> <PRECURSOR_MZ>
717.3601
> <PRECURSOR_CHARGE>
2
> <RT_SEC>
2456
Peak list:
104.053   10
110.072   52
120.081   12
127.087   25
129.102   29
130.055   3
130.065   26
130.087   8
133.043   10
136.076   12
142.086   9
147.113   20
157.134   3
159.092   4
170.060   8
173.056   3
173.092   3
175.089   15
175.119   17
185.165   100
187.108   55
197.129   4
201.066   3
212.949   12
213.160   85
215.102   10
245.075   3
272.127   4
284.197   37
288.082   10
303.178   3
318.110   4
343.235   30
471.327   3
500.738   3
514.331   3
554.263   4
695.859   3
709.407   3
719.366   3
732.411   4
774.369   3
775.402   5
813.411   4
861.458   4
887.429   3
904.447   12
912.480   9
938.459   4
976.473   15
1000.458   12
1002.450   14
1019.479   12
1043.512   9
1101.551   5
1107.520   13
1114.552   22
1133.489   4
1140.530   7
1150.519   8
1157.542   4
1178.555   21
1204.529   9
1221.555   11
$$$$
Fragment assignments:
* 147.11 = y_1
* 343.24 = y_3
* 514.33 = y_4
* 775.40 = y_6
* 904.45 = y_7
* 1019.48 = y_8
* 1150.52 = y_9
* 1221.56 = y_10
* 213.16 = b_2
* 284.20 = b_3
* 129.10 = y_1-H2O
* 130.09 = y_1-NH3
* 887.43 = y_7-NH3
* 1002.45 = y_8-NH3
* 1133.49 = y_9-NH3
* 1204.53 = y_10-NH3
* 185.17 = a_2
* 197.13 = int. PV
* 245.08 = int. DE
* 318.11 = int. AMD
* 104.05 = immonium M
Leading candidate: VLAMDENM(ox)K(carb)PVK
How sure: 90%
Modified residues: oxidation on M8 and carbamylation on K9 | Monoisotopic mass: 1432.7054 Da | Precursor mass error: +0.2 ppm | Bond coverage: 8 of 11 | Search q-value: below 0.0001 | Protein: NTR domain-containing protein (DPMN_172131, A0A9D4E2J1) | Position in protein: 151-162 | Protein's organism: Dreissena polymorpha | Order not fixed by the main ion series: V1-L2, N7-M8, P10-V11

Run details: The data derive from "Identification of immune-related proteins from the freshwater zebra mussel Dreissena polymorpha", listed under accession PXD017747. Sample organism: Dreissena polymorpha. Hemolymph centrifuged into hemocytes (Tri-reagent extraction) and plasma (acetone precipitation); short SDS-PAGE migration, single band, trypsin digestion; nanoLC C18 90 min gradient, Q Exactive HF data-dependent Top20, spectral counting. Protease used: trypsin. Instrument = Q Exactive HF.